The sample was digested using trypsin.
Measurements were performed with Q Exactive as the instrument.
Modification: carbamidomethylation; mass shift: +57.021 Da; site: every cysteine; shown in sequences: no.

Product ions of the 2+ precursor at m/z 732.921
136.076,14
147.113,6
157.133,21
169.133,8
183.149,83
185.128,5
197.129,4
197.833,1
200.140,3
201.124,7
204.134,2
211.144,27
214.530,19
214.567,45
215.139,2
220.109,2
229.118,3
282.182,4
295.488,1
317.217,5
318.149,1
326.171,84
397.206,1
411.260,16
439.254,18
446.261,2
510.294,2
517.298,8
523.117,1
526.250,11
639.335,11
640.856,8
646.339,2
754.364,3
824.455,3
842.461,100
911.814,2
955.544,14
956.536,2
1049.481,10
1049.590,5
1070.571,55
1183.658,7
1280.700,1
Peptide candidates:
  ALPLDIPVEAELGK - 0.99
Mods: none | Matched intensity: 59% | Residues whose order the peaks leave open: A1-L2, P7-V8
Peak assignments:
ion	m/z
y1+	147.113
y2+	204.134
y3+	317.217
y4+	446.261
y5+	517.298
y6+	646.339
y8+	842.461
y9+	955.544
y10+	1070.571
y11+	1183.658
y12+	1280.700
y12++	640.856
b2+	185.128
b3+	282.182
b5+	510.294
y8-H2O+	824.455
a2+	157.133
PLD internal	326.171
PVEA internal	397.206
LPLD internal	439.254
PVEAE internal	526.250
PVEAEL internal	639.335